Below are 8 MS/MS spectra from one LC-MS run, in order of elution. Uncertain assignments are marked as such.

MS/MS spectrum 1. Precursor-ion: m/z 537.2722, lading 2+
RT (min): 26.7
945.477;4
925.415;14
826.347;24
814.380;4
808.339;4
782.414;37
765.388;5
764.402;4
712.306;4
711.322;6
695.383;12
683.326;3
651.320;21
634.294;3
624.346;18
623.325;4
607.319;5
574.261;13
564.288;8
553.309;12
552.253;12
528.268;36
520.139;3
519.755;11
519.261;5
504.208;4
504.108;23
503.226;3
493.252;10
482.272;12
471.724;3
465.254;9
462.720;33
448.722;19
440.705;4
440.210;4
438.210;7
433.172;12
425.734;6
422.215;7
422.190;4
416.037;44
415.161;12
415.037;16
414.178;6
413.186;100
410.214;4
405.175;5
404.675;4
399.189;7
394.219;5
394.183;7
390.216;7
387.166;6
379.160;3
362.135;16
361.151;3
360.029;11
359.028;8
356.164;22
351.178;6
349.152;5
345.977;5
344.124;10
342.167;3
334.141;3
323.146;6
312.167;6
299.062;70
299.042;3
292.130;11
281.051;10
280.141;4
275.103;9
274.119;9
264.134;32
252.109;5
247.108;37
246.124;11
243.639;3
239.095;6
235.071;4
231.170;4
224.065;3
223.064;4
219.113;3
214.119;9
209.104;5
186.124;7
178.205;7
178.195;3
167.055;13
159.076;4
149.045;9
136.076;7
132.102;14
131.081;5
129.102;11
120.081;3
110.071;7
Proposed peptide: QYSAAAHNVL [0.99]
Molecular formula: C47H72N14O15; Calculated monoisotopic mass: 1072.5302 Da; Source protein: Phytocyanin domain-containing protein (LOC112281611, A0A2K1KMZ0)
Interpreted peaks: 132.102 (y(1)) | 231.170 (y(2)) | 482.272 (y(4)) | 553.309 (y(5)) | 624.346 (y(6)) | 695.383 (y(7)) | 782.414 (y(8)) | 945.477 (y(9)) | 292.130 (b(2)) | 379.160 (b(3)) | 422.190 (b(8)^2) | 471.724 (b(9)^2) | 607.319 (y(6)-17) | 764.402 (y(8)-18) | 765.388 (y(8)-17) | 274.119 (b(2)-18) | 275.103 (b(2)-17) | 361.151 (b(3)-18) | 362.135 (b(3)-17) | 433.172 (b(4)-17) | 503.226 (b(5)-18) | 504.208 (b(5)-17) | 574.261 (b(6)-18) | 711.322 (b(7)-18) | 712.306 (b(7)-17) | 356.164 (b(7)-18^2) | 826.347 (b(8)-17) | 413.186 (b(8)-18^2) | 925.415 (b(9)-17) | 462.720 (b(9)-18^2) | 264.134 (a(2)) | 528.268 (prec-18^2) | 131.081 (SA-28 internal) | 159.076 (SA internal) | 186.124 (NV-28 internal) | 209.104 (AH internal) | 214.119 (NV internal) | 252.109 (HN internal) | 280.141 (AAH internal) | 323.146 (AHN internal) | 351.178 (HNV internal) | 394.183 (AAHN internal) | 422.215 (AHNV internal) | 110.071 (imm H) | 136.076 (imm Y)

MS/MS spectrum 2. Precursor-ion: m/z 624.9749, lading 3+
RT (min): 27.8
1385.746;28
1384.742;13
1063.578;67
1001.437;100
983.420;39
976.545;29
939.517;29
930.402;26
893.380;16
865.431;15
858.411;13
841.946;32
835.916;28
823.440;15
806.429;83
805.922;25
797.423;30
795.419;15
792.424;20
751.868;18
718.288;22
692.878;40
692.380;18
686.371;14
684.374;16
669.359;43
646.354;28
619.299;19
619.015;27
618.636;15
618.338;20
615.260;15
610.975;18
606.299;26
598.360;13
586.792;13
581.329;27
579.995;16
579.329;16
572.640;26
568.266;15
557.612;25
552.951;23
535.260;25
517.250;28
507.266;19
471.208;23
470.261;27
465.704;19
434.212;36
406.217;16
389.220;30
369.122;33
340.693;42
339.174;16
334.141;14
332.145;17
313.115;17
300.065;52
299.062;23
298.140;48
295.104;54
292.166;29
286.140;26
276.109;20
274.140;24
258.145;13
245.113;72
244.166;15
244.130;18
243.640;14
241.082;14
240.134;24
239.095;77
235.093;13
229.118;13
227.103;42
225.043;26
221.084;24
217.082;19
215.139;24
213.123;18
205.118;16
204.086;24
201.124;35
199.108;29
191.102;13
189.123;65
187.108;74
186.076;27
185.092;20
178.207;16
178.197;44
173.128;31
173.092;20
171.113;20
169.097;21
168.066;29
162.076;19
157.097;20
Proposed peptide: unidentified

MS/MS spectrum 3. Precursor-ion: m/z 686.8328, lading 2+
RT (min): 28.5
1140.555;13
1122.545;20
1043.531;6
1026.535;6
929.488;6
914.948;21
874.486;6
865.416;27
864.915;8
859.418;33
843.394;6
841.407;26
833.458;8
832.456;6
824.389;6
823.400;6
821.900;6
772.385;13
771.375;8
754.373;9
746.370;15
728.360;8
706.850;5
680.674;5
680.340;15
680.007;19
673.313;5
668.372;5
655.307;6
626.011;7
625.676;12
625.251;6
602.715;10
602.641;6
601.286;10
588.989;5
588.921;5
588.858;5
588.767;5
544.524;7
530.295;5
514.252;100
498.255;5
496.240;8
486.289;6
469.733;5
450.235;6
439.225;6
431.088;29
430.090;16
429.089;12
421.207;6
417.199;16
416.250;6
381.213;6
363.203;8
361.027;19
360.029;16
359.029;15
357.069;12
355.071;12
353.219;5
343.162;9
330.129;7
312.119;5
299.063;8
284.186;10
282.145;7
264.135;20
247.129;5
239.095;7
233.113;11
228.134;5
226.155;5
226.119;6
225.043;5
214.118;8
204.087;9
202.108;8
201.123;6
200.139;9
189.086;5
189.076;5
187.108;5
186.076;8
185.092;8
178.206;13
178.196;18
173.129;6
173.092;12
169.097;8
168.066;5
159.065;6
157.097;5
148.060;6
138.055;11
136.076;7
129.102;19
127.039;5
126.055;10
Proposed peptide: (ac)-ADTNKTVSPPSVD [0.99]
Molecular formula: C57H93N15O24; Calculated monoisotopic mass: 1371.6518 Da; Source protein: Uncharacterized protein (LOC112281501, A9TQC3)
Interpreted peaks: 233.113 (y(2)) | 417.199 (y(4)) | 514.252 (y(5)) | 601.286 (y(6)) | 929.488 (y(9)) | 1043.531 (y(10)) | 330.129 (b(3)) | 673.313 (b(6)) | 772.385 (b(7)) | 859.418 (b(8)) | 1140.555 (b(11)) | 496.240 (y(5)-18) | 312.119 (b(3)-18) | 655.307 (b(6)-18) | 754.373 (b(7)-18) | 841.407 (b(8)-18) | 421.207 (b(8)-18^2) | 469.733 (b(9)-18^2) | 1122.545 (b(11)-18) | 264.135 (SPP-18 internal) | 282.145 (SPP internal) | 381.213 (VSPP internal) | 416.250 (KTVS internal)

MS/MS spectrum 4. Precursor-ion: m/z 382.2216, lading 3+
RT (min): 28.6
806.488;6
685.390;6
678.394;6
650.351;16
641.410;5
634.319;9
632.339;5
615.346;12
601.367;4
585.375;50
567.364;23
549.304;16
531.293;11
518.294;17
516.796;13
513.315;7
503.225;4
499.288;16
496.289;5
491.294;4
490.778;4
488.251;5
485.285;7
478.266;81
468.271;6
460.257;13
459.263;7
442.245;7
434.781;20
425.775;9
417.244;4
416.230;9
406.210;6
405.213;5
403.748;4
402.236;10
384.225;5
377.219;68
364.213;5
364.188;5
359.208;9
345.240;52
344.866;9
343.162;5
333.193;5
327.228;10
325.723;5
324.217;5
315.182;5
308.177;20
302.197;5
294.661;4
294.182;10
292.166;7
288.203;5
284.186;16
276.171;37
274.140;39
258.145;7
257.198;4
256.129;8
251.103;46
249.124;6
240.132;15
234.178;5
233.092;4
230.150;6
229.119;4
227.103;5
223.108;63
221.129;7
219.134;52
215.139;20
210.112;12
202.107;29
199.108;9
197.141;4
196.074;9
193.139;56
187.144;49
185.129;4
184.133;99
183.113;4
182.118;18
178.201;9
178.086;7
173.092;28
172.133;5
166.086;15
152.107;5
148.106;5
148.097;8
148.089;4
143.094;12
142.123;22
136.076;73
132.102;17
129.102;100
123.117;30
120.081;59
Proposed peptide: no peptide assigned

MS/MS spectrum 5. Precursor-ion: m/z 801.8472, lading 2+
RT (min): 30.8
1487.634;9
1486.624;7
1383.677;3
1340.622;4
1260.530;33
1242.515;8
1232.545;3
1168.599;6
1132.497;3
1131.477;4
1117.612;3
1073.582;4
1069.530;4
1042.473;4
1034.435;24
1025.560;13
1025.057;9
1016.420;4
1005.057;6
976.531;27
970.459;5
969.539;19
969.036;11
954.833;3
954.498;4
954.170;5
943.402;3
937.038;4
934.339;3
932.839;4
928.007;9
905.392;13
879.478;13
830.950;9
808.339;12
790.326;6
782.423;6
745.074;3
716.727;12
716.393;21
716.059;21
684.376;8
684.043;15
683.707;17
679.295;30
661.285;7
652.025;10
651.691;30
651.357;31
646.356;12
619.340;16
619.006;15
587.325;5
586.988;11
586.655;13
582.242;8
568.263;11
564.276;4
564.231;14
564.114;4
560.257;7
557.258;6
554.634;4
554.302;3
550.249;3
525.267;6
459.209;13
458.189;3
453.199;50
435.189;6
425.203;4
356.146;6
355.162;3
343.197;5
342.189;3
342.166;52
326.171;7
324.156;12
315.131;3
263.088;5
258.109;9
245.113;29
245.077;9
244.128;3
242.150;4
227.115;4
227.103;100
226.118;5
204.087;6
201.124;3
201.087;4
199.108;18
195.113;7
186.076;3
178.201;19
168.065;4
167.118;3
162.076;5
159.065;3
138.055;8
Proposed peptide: no peptide assigned
A peptide near this m/z would explain some peaks: AEQEVEEQVTPVED (2+), giving 201.087 (b(2)) | 263.088 (y(2)) | 458.189 (b(4)) | 459.209 (y(4)) | 557.258 (b(5)) | 560.257 (y(5)) | 943.402 (b(8)) | 1042.473 (b(9))

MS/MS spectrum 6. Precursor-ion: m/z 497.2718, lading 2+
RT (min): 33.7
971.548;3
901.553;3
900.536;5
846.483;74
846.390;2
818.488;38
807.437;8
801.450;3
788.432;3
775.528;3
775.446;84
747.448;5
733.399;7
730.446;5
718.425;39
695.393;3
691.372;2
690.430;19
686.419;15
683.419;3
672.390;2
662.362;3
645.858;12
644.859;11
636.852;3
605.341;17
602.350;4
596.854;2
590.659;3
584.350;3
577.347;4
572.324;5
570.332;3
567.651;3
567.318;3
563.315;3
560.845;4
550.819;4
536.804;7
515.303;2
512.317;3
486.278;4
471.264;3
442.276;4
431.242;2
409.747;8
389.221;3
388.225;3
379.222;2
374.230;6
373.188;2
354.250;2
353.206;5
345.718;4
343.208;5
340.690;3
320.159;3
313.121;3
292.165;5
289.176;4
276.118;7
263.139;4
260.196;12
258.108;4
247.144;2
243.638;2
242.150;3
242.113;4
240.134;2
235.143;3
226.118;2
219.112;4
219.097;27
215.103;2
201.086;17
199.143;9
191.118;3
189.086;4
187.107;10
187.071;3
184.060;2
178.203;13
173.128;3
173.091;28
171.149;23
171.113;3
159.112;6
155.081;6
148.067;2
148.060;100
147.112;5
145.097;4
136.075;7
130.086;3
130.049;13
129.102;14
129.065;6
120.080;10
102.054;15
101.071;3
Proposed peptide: SVRVYLGAE [0.95]
Molecular formula: C44H72N12O14; Calculated monoisotopic mass: 992.5291 Da; Source protein: Photosystem I iron-sulfur center (psaC, Q6YXQ2)
Interpreted peaks: 148.060 (y(1)) | 219.097 (y(2)) | 276.118 (y(3)) | 807.437 (y(7)) | 187.107 (b(2)) | 343.208 (b(3)) | 442.276 (b(4)) | 605.341 (b(5)) | 718.425 (b(6)) | 775.446 (b(7)) | 388.225 (b(7)^2) | 846.483 (b(8)) | 130.049 (y(1)-18) | 201.086 (y(2)-18) | 258.108 (y(3)-18) | 379.222 (b(7)-18^2) | 159.112 (a(2)) | 577.347 (a(5)) | 690.430 (a(6)) | 747.448 (a(7)) | 818.488 (a(8)) | 101.071 (GA-28 internal) | 129.065 (GA internal) | 171.113 (LG internal) | 235.143 (VY-28 internal) | 242.150 (LGA internal) | 263.139 (VY internal) | 102.054 (imm E) | 136.075 (imm Y)

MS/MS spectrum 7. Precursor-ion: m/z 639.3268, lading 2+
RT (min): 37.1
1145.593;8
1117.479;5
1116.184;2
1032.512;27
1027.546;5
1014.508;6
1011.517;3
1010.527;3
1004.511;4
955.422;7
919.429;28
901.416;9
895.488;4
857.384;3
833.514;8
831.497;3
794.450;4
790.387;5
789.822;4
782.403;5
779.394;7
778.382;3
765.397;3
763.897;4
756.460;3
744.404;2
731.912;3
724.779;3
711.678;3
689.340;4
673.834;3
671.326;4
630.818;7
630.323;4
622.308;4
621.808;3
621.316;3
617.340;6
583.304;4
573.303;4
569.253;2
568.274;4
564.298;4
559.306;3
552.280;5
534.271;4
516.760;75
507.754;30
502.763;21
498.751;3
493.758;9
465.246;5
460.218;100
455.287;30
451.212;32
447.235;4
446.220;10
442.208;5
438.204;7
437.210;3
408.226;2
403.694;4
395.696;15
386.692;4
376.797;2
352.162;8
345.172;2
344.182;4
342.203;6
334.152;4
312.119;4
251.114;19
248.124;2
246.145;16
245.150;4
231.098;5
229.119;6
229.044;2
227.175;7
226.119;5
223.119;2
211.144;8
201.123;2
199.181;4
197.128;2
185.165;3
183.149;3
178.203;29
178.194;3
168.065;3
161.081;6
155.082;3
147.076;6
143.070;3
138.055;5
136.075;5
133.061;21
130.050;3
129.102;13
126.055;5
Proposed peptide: (ac)-AHTLSHTELLN [0.98]
Molecular formula: C55H88N16O19; Calculated monoisotopic mass: 1276.6412 Da; Source protein: Intracellular pathogenesis-related protein-like protein (LOC112278875, Q9AXI3)
Interpreted peaks: 133.061 (y(1)) | 246.145 (y(2)) | 1027.546 (y(9)) | 251.114 (b(2)) | 352.162 (b(3)) | 465.246 (b(4)) | 552.280 (b(5)) | 689.340 (b(6)) | 345.172 (b(6)^2) | 790.387 (b(7)) | 395.696 (b(7)^2) | 919.429 (b(8)) | 460.218 (b(8)^2) | 1032.512 (b(9)) | 516.760 (b(9)^2) | 1145.593 (b(10)) | 573.303 (b(10)^2) | 229.119 (y(2)-17) | 342.203 (y(3)-17) | 334.152 (b(3)-18) | 447.235 (b(4)-18) | 534.271 (b(5)-18) | 671.326 (b(6)-18) | 386.692 (b(7)-18^2) | 901.416 (b(8)-18) | 451.212 (b(8)-18^2) | 1014.508 (b(9)-18) | 507.754 (b(9)-18^2) | 564.298 (b(10)-18^2) | 223.119 (a(2)) | 1004.511 (a(9)) | 630.323 (prec-18^2) | 630.818 (prec-17^2) | 199.181 (LL-28 internal) | 201.123 (LS internal) | 227.175 (LL internal) | 231.098 (TE internal) | 344.182 (TEL internal)

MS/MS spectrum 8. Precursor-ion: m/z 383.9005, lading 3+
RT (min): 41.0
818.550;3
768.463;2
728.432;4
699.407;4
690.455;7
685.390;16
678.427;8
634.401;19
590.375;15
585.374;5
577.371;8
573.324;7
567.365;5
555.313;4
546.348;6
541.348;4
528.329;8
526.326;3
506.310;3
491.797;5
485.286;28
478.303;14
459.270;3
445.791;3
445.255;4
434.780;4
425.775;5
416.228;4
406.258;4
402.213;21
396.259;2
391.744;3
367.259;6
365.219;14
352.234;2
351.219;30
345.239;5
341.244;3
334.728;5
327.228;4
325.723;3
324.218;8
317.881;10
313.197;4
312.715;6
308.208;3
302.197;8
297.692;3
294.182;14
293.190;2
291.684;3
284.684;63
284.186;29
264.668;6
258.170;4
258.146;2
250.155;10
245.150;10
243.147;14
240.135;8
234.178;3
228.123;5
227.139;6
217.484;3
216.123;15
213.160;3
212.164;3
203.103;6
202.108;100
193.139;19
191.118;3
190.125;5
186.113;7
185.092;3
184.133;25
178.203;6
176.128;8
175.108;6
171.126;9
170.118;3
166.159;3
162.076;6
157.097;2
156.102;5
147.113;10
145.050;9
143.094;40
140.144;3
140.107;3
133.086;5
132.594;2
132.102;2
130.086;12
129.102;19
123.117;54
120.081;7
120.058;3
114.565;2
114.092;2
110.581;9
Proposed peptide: TTEKIVLAFK [0.90]
Molecular formula: C54H92N12O15; Calculated monoisotopic mass: 1148.6805 Da; Source protein: Uncharacterized protein (LOC112291799, A0A2K1JIX3)
Interpreted peaks: 147.113 (y(1)) | 294.182 (y(2)) | 365.219 (y(3)) | 478.303 (y(4)) | 577.371 (y(5)) | 690.455 (y(6)) | 818.550 (y(7)) | 203.103 (b(2)) | 573.324 (b(5)) | 129.102 (y(1)-18) | 130.086 (y(1)-17) | 185.092 (b(2)-18) | 555.313 (b(5)-18) | 175.108 (a(2)) | 120.081 (imm F)

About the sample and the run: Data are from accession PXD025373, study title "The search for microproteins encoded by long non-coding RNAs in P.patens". Material from Physcomitrium patens was analysed. The sample: material: gametophore; extract: endogenous peptides. No digest: the peptides were measured without adding a protease. Acquisition: HCD on Q Exactive HF.